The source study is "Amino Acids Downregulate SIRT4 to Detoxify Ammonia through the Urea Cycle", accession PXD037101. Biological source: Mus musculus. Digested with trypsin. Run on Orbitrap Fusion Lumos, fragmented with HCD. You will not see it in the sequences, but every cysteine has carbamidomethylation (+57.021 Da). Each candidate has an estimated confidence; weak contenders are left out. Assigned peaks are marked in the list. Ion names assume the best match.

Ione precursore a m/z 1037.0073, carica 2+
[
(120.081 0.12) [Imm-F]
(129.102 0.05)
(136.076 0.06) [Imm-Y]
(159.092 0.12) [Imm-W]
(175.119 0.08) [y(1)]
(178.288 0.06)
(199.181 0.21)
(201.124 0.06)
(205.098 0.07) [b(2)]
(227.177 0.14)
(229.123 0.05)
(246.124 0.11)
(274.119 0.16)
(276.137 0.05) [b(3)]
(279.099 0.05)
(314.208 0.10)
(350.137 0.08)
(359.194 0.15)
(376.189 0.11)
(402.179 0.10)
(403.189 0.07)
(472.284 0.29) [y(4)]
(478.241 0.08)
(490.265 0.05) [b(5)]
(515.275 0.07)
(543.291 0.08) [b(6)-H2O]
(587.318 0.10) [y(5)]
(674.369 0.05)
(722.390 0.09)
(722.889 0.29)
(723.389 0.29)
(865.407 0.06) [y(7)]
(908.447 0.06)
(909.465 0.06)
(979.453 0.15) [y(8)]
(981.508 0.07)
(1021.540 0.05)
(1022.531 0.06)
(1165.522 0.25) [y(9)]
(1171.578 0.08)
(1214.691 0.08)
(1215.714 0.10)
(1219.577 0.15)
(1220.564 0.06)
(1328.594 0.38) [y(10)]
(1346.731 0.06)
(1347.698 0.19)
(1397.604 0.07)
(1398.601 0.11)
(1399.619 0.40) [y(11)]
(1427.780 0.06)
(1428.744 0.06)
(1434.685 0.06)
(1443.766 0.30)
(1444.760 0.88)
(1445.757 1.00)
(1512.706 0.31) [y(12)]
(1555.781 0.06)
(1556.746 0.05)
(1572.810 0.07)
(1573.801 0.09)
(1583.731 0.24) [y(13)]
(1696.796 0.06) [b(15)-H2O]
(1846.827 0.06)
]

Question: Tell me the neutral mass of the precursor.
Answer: Computed: 2072.000 Da. Method: (m/z − 1.00728) × 2.

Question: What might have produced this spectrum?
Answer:
* GFATLALAYWNYDDLPSR (prob. 99%)

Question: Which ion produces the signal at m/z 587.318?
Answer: What appears at m/z 587.318 is y(5), namely the last 5 residues (DLPSR), charge 1+.

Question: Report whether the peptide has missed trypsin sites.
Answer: The peptide contains none.